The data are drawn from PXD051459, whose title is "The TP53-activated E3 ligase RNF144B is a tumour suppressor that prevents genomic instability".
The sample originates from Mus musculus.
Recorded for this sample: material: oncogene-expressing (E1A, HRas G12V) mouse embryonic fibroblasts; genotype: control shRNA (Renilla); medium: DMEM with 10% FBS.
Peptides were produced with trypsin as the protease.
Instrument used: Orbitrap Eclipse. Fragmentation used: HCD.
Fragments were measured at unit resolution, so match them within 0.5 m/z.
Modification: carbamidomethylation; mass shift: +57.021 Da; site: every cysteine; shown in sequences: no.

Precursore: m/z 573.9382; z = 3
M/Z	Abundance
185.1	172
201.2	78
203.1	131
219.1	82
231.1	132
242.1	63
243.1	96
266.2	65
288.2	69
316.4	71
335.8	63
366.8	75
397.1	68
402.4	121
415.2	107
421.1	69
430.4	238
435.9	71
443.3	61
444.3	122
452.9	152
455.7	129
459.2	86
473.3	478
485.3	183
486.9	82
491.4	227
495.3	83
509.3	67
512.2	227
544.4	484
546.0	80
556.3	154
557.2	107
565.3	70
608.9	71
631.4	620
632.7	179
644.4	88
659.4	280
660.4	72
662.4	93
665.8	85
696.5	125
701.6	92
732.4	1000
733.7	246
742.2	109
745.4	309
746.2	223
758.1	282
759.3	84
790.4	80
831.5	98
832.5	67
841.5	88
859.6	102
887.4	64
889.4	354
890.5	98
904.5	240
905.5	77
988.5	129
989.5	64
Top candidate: DDPPAMDFVTSAANLR
Estimated probability: 0.99
PTMs: none
Molecular formula: C73H114N20O26S
Error: -0.4 ppm
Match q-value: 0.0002
Species: Mus musculus
Measured neutral mass: 1718.793 Da
Fragment assignments:
y2	288.2
y3	402.4
y4	473.3
y5	544.4
y6	631.4
y6(2+)	316.4
y7	732.4
y7(2+)	366.8
y8	831.5
y14(2+)	745.4
b2	231.1
b7	742.2
b8	889.4
b9	988.5
a2	203.1
y8+i	832.5
b8+i	890.5
b9+i	989.5